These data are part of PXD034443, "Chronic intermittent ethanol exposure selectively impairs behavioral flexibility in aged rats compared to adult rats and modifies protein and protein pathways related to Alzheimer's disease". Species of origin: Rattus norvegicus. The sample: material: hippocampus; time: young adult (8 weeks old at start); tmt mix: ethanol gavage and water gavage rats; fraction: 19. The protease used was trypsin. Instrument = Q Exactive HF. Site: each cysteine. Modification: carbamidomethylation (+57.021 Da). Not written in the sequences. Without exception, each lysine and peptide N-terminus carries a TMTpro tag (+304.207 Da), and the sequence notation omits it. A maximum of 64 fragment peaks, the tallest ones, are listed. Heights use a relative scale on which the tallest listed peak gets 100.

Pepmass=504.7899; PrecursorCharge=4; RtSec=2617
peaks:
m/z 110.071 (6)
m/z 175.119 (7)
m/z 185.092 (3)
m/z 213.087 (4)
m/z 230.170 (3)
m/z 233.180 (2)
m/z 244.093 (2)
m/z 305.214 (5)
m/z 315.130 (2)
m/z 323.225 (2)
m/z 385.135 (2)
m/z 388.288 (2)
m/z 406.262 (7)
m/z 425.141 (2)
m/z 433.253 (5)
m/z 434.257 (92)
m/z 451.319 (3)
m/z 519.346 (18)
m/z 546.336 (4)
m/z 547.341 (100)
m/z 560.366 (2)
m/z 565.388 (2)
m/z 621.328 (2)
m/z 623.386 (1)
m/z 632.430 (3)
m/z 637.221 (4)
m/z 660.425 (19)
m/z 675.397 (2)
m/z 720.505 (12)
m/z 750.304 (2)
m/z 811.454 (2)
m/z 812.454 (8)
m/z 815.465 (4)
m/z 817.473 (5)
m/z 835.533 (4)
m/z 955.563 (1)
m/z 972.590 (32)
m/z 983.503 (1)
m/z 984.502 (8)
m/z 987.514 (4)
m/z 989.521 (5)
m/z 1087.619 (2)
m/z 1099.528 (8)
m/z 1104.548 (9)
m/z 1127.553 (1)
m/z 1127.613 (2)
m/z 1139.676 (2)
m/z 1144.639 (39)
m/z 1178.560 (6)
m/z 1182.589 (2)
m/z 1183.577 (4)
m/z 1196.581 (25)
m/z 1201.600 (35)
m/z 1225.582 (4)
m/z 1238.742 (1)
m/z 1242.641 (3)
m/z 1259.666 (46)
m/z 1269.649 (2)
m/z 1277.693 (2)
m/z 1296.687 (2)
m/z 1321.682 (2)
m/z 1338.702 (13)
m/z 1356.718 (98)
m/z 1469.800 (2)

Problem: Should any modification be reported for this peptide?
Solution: Negative.

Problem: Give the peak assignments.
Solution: immonium H (110.07); y1 (175.12); PD-CO internal (185.09); PD internal (213.09); intact tag (305.21); PDGD internal (385.14); a1 (406.26); DGDH internal (425.14); b1 (434.26); a2 (519.35); b2 (547.34); y8-H2O++ (621.33); a3 (632.43); PDGDHD internal (637.22); b3 (660.43); y3 (720.51); y4 (835.53); y5-NH3 (955.56); y5 (972.59); y6 (1087.62); y7-NH3 (1127.61); y7 (1144.64); y8-NH3 (1242.64); y8 (1259.67); y9-H2O (1338.70); y9 (1356.72); y10 (1469.80)

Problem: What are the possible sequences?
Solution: EILPDGDHDLKR (0.99)